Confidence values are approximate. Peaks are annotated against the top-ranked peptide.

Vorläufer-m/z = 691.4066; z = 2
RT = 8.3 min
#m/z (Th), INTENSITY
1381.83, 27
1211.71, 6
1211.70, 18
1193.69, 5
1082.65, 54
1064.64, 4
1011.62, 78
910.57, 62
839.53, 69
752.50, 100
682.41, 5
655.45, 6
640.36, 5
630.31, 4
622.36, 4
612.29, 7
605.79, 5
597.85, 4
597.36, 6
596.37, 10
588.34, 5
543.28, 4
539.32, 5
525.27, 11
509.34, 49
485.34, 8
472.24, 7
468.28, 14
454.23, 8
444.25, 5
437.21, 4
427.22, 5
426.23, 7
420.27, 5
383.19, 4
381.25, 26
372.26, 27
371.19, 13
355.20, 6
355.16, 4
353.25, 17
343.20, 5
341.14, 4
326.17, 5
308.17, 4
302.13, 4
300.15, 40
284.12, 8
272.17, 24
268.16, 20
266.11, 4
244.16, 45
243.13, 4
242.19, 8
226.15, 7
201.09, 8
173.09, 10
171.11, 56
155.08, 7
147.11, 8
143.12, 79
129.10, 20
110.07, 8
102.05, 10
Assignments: imm(E) (102.05); y1-H2O+ (129.10); a2+ (143.12); y1+ (147.11); int PG (155.08); b2+ (171.11); int AT (173.09); int EA (201.09); y2-H2O+ (226.15); int LK (242.19); int LE (243.13); y2+ (244.16); int PGL (268.16); int EAT-H2O (284.12); b3+ (300.15); int EAT (302.13); a4+ (343.20); b4+ (371.19); y3+ (372.26); int PGLL (381.25); y8++ (420.27); a5+ (444.25); b5-H2O+ (454.23); b5+ (472.24); y4+ (485.34); int PGLLK (509.34); b6-H2O+ (525.27); b6+ (543.28); b7-H2O+ (612.29); b7+ (630.31); y6+ (655.45); y7+ (752.50); y8+ (839.53); y9+ (910.57); y10+ (1011.62); y11-H2O+ (1064.64); y11+ (1082.65); y12-H2O+ (1193.69); y12+ (1211.70)
Peptide: GLEATASPGLLKPK
Confidence: near certain
Molecular formula: C62H108N16O19
Order not fixed by the main ion series: G1-L2, G9-L10

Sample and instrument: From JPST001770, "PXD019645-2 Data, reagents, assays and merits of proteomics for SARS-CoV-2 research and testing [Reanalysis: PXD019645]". Digested with trypsin. Data were collected on Orbitrap Fusion Lumos.